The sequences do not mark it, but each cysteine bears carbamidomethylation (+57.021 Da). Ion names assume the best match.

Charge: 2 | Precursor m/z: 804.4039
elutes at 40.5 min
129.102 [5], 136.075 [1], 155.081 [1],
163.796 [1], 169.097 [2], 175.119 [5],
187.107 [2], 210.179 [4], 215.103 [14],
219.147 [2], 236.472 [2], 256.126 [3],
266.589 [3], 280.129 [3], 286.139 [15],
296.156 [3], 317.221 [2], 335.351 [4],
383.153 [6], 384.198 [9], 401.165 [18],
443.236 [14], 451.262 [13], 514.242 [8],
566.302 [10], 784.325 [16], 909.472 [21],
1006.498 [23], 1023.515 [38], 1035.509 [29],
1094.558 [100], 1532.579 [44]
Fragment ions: 175.119 = y1 +R, 451.262 = y3 +YL, 566.302 = y4 +D, 909.472 = y7 +TNK, 1023.515 = y8 +N, 1094.558 = y9 +A, 215.103 = b2 +[+27.9949]-SV, 286.139 = b3 +A, 401.165 = b4 +D, 514.242 = b5 +L, 1006.498 = y8-NH3, 383.153 = b4-H2O, 187.107 = a2, 136.075 = imm(Y)
Suggested sequence: [+27.9949]-SVADLANTNKDYLR
Est. probability: 0.80

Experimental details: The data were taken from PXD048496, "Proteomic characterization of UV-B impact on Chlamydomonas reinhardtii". Organism(s): Chlamydomonas reinhardtii. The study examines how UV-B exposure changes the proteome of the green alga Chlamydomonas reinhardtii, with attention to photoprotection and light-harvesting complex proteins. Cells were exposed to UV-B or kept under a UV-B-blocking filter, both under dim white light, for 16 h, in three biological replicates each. Experimental condition: material: cells, membrane-enriched pellet; treatment: control (UV-B blocked); time: 16 h; medium: High Salt Medium. The peptides come from proteins digested with trypsin. Acquisition instrument: Q Exactive HF.